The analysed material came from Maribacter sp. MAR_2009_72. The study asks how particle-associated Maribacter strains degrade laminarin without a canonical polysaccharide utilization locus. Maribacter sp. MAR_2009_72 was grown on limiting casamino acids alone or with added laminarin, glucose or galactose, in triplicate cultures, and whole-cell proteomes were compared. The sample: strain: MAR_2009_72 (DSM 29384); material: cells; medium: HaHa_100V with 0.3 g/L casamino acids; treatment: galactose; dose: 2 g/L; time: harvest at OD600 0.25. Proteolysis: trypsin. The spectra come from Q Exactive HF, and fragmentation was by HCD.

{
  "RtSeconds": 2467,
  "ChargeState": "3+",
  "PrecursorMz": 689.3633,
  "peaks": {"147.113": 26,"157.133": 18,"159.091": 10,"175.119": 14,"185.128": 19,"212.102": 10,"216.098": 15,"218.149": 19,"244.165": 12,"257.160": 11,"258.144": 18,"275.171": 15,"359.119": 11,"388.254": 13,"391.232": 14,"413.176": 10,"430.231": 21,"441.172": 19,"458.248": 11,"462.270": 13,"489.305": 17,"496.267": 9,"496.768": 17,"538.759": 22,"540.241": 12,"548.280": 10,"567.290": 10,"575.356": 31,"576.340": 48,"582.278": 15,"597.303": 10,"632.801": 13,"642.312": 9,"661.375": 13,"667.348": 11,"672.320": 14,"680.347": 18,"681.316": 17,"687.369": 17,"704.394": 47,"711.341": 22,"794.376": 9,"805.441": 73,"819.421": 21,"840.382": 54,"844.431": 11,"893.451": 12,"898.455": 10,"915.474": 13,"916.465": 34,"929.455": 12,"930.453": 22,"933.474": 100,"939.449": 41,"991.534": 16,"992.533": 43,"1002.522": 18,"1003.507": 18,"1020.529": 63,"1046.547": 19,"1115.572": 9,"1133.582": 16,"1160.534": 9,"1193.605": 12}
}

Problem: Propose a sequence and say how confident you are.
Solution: KYVALEDNLSQTQSTLQK
Match confidence: 99%

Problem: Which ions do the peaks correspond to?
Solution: 147.113 = y1; 157.133 = int AL-CO; 185.128 = int AL; 216.098 = int SQ; 257.160 = y2-H2O; 258.144 = y2-NH3; 275.171 = y2; 359.119 = int EDN; 388.254 = y3; 391.232 = b3; 430.231 = int LSQT; 458.248 = y8-H2O 2+; 462.270 = b4; 489.305 = y4; 567.290 = b10 2+; 575.356 = b5; 576.340 = y5; 687.369 = b6-NH3; 704.394 = b6; 805.441 = y7; 819.421 = b7; 916.465 = y8-NH3; 933.474 = b8; 1002.522 = y9-H2O; 1003.507 = y9-NH3; 1020.529 = y9; 1046.547 = b9; 1115.572 = b10-H2O; 1133.582 = b10

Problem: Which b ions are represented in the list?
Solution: b3, b4, b5, b6, b7, b8, b9 and b10.

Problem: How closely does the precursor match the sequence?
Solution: Since the calculated m/z is 689.3637, the error works out to -0.5 ppm.

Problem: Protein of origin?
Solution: Chemotaxis protein MotB (SAMN05192540_3062, A0A1H4S5H4, Maribacter dokdonensis), residues 23 to 40.